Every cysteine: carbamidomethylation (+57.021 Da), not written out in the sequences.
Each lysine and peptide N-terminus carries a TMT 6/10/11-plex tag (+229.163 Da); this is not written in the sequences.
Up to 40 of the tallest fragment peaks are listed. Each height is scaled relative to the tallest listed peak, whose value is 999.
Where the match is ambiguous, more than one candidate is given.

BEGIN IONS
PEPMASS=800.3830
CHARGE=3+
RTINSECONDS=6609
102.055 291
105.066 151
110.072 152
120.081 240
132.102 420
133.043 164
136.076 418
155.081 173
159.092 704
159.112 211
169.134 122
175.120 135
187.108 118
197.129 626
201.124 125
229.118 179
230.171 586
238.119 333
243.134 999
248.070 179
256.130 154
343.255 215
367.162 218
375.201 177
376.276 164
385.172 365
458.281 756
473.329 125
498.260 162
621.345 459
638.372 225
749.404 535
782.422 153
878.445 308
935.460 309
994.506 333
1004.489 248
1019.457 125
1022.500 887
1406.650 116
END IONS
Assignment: LDYQEGSPGTEISCWSVEL
Match probability: 99%
Not ruled out: -
Mods: only the fixed ones; Elemental formula: C102[13C]4H160N23[15N]O37S; Theoretical neutral mass: 2398.1201 Da; Precursor error: +2.9 ppm; Intensity explained: 77%; Cleavages seen: 8 of 18; Species: Felis catus; Order not shown by the fragments: P8-E18
Assigned peaks: 243.134 [y2-H2O+], 1022.500 [b7+], 458.281 [b2+], 159.092 [immonium W], 230.171 [tag ion], 749.404 [b4+], 621.345 [b3+], 132.102 [y1+], 136.076 [immonium Y], 385.172 [int. PGTE], 994.506 [a7+], 238.119 [int. PGT-H2O], 935.460 [b6+], 878.445 [b5+], 102.055 [immonium E], 1004.489 [b7-H2O+], 343.255 [b1+], 159.112 [int. SV-CO], 229.118 [int. VE], 248.070 [int. SC], 155.081 [int. PG], 133.043 [immonium C(cam)], 256.130 [int. PGT], 201.124 [int. IS], 187.108 [int. SV]

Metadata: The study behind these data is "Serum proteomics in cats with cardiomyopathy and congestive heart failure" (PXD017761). The sample comes from Felis catus. Recorded for this sample: material: serum. Digestion of the proteins employed trypsin. The mass spectrometer was Q Exactive.